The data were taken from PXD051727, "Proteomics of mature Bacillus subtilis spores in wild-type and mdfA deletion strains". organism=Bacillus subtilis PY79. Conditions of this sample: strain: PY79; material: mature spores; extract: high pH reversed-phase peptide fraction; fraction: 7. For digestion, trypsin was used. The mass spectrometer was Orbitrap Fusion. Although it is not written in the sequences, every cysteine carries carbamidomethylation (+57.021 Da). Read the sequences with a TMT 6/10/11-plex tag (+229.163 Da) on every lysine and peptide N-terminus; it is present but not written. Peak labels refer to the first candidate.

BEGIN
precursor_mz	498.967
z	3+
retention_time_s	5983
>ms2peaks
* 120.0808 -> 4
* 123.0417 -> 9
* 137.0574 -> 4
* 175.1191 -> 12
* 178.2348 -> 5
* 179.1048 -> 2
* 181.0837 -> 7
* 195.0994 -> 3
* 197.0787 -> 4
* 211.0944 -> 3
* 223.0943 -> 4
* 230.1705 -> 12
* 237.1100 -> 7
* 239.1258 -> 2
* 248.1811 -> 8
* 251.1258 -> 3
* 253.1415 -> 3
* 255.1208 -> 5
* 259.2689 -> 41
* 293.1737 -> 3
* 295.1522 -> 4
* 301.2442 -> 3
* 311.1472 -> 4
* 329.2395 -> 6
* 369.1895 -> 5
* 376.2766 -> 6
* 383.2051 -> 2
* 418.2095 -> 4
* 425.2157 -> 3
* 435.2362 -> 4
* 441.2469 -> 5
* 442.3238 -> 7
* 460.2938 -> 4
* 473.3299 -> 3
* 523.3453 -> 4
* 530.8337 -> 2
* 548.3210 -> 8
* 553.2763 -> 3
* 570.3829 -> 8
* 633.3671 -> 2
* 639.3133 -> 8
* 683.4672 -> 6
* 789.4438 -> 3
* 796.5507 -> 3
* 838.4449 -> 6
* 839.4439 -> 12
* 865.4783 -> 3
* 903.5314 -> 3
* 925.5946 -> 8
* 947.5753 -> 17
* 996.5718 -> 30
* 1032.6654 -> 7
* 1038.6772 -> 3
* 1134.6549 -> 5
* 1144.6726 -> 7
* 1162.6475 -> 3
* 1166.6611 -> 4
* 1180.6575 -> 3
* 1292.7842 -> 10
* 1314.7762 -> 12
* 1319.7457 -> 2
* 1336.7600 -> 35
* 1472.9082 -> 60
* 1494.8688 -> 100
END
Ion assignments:
m/z 175.1191: y1
m/z 435.2362: y3
m/z 548.3210: y4
m/z 1166.6611: y9
m/z 329.2395: b1
m/z 442.3238: b2
m/z 570.3829: b3
m/z 683.4672: b4
m/z 796.5507: b5
m/z 947.5753: b6
m/z 418.2095: y3-NH3
m/z 301.2442: a1
m/z 230.1705: whole tag
Rank 1: VLQLLELPYR with a sodium ion in place of a proton (+21.982 Da) (unlocalised)
Probability: 40%
Observed mass: 1493.879 Da